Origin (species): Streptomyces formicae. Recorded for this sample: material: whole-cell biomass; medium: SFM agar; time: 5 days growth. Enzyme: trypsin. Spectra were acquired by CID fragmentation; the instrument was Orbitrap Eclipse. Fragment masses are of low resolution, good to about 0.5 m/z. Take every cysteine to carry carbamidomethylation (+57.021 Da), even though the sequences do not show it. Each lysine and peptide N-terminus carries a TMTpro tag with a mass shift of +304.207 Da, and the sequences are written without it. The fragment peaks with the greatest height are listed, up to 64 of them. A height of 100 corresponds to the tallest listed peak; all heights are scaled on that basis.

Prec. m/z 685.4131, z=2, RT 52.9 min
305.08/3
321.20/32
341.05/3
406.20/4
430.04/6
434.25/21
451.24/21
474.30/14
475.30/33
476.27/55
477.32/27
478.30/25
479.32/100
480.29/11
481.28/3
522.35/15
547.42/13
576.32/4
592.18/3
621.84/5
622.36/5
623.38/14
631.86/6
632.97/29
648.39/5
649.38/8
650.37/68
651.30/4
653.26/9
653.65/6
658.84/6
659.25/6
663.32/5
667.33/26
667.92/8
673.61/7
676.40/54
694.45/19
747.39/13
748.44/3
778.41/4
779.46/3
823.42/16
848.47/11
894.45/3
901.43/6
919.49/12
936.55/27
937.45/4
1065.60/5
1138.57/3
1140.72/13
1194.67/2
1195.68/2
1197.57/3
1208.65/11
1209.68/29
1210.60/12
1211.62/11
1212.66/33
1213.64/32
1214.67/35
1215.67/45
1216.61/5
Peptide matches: {"ELEATAK": "confident"}
Modified residues: only the fixed ones
Molecular formula: C48[13C]14H106N10[15N]4O19
Theoretical neutral mass: 1368.8110 Da
Mass error: +0.5 ppm
Explained intensity: 20%
Bond coverage: 6 of 6
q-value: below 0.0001
Residues whose order the peaks leave open: none
Peak identities:
451.24 → y1
522.35 → y2
623.38 → y3
694.45 → y4
823.42 → y5
936.55 → y6
434.25 → b1
547.42 → b2
747.39 → b4
848.47 → b5
919.49 → b6
901.43 → b6-H2O
406.20 → a1
648.39 → a3
748.44 → b4 13C
937.45 → y6 13C